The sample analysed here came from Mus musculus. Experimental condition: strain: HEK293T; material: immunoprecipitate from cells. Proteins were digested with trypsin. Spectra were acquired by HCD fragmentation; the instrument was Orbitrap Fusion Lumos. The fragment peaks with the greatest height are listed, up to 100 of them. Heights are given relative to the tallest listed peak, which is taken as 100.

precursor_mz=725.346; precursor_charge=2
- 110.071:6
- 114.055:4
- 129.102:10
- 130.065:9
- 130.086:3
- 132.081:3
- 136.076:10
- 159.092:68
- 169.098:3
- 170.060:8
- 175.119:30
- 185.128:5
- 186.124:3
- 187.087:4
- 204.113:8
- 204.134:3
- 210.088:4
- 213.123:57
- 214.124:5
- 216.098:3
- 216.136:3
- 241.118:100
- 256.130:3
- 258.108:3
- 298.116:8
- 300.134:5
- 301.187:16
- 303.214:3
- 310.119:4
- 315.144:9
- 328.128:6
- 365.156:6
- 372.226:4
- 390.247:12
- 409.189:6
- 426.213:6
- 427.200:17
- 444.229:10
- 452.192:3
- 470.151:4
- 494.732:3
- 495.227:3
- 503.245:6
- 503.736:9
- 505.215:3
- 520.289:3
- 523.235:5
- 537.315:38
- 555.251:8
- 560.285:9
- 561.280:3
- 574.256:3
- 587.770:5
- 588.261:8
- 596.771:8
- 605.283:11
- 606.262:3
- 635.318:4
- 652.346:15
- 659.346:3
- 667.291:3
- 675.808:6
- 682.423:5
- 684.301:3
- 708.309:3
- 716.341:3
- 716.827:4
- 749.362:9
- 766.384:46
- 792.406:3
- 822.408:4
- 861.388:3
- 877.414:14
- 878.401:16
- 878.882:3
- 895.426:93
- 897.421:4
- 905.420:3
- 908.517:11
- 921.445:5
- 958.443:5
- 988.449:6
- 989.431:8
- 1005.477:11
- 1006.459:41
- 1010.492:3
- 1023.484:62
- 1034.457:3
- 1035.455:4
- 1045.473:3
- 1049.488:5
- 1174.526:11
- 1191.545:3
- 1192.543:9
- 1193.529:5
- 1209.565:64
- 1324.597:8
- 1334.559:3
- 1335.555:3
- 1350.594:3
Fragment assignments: 175.119 is y1 +R | 303.214 is y2 +K | 390.247 is y3 +S | 537.315 is y4 +F | 652.346 is y5 +D | 766.384 is y6 +N | 895.426 is y7 +E | 1023.484 is y8 +Q | 1209.565 is y9 +W | 605.283 is y9²⁺ | 1324.597 is y10 +D | 241.118 is b2 +(+26.02)-VD | 427.200 is b3 +W | 555.251 is b4 +Q | 684.301 is b5 +E | 520.289 is y4-NH3 | 635.318 is y5-NH3 | 749.362 is y6-NH3 | 877.414 is y7-H2O | 878.401 is y7-NH3 | 1005.477 is y8-H2O | 1006.459 is y8-NH3 | 503.245 is y8-H2O²⁺ | 503.736 is y8-NH3²⁺ | 1191.545 is y9-H2O | 1192.543 is y9-NH3 | 596.771 is y9-NH3²⁺ | 409.189 is b3-H2O | 213.123 is a2 | 716.341 is precursor-H2O²⁺ | 716.827 is precursor-NH3²⁺ | 216.136 is int SK | 258.108 is int QE | 315.144 is int WQ | 159.092 is immonium W
Peptide: (+26.02)-VDWQENDFSKR [good, 85%]; alternatively none of these [speculative, 15%]
Theoretical neutral mass: 1448.6684 Da; Bonds covered: 10 of 10; Source protein: Acetyl-CoA carboxylase 1 (Acaca, Q5SWU9); Observed mass: 1448.677 Da; Order not fixed by the main ion series: none